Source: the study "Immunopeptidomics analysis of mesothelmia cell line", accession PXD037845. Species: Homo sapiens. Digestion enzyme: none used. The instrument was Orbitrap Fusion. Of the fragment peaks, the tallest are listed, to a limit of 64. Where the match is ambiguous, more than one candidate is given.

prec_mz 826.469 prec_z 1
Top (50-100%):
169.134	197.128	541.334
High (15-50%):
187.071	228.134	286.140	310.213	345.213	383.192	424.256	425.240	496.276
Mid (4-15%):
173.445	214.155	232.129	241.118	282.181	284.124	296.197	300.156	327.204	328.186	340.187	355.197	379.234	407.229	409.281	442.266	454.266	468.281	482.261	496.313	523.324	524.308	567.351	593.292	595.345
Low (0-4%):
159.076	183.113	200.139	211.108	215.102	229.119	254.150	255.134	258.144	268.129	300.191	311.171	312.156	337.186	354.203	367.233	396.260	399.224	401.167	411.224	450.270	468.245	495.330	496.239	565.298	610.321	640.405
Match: GEVPVLNV
Estimated confidence: high, 99%
Runners-up: nothing close
PTMs: none
Chemical formula: C37H63N9O12
Monoisotopic mass: 825.4596 Da
Cleavages seen: 5 of 7
From protein: ATP-binding cassette sub-family E member 1 (ABCE1, P61221)
Residues: 402-409
Taxon: Homo sapiens
Measured neutral mass: 825.462 Da
Marked peaks:
| m/z | ion |
|---|---|
| 541.334 | y5 |
| 310.213 | int. PVL |
| 425.240 | int. EVPV |
| 383.192 | b4 |
| 424.256 | int. PVLN |
| 286.140 | b3 |
| 345.213 | y3 |
| 187.071 | b2 |
| 232.129 | y2 |
| 524.308 | y5-NH3 |
| 567.351 | a6 |
| 482.261 | b5 |
| 296.197 | int. VPV |
| 355.197 | a4 |
| 595.345 | b6 |
| 454.266 | a5 |
| 327.204 | y3-H2O |
| 409.281 | int. VPVL |
| 640.405 | y6 |
| 159.076 | a2 |
| 258.144 | a3 |